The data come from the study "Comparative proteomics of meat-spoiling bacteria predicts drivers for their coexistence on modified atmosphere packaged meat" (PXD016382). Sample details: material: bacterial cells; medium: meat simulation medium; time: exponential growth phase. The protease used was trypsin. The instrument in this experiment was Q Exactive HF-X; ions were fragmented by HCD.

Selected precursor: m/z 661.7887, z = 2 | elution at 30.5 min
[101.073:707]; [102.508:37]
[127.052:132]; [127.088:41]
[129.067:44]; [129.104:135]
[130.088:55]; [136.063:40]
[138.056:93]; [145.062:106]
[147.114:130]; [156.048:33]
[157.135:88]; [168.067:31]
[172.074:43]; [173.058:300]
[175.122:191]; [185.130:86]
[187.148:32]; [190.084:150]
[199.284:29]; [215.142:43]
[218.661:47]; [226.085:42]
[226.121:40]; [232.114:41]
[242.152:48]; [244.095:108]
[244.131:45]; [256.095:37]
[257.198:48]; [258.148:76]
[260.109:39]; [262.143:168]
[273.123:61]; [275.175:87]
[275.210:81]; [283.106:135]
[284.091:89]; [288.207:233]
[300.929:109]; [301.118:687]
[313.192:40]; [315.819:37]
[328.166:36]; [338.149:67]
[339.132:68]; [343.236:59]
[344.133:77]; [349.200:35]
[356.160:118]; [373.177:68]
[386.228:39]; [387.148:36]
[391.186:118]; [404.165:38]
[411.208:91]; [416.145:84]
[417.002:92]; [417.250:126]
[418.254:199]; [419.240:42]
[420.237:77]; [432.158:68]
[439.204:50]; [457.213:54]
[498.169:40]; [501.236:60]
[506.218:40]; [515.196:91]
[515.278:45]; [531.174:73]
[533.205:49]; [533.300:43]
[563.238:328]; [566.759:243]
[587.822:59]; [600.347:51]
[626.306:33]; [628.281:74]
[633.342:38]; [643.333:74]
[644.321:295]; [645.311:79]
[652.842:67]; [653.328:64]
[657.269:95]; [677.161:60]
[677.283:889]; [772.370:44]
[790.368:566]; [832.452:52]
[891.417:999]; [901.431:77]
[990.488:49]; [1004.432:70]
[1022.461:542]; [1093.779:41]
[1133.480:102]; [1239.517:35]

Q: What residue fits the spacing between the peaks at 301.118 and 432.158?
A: The gap comes to 131.040. The residue that fits is methionine (M), residue mass 131.040.

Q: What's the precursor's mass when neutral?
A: It is 1321.563 Da, since (m/z − 1.00728) × 2 gives that value.

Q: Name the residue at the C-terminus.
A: K, lysine.

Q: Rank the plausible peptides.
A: GDQMTINGDEDK
How sure: 99%

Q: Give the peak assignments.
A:
101.073: immonium Q
129.104: y1-H2O
130.088: y1-NH3
145.062: a2
147.114: y1
172.074: int. NG
173.058: b2
187.148: int. TI-CO
215.142: int. TI
232.114: int. QM-CO
244.095: int. DQ
244.131: y2-H2O
260.109: int. QM
262.143: y2
273.123: a3
283.106: b3-H2O
284.091: b3-NH3
301.118: b3
373.177: y3-H2O
391.186: y3
404.165: a4
416.145: int. NGDE
432.158: b4
506.218: y4
515.196: b5-H2O
533.205: b5
563.238: y5
566.759: y10-H2O++
628.281: b6-H2O
677.283: y6
790.368: y7
891.417: y8
1022.461: y9

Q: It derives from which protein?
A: PhoH-like protein (KII88_07820, A0AB35G1G3, Leuconostoc gelidum), residues 43 to 54; number of other genes with the same peptide: 1.

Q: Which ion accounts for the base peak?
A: The ion at m/z 891.417 is y8, corresponding to the last 8 residues (TINGDEDK), charge 1+.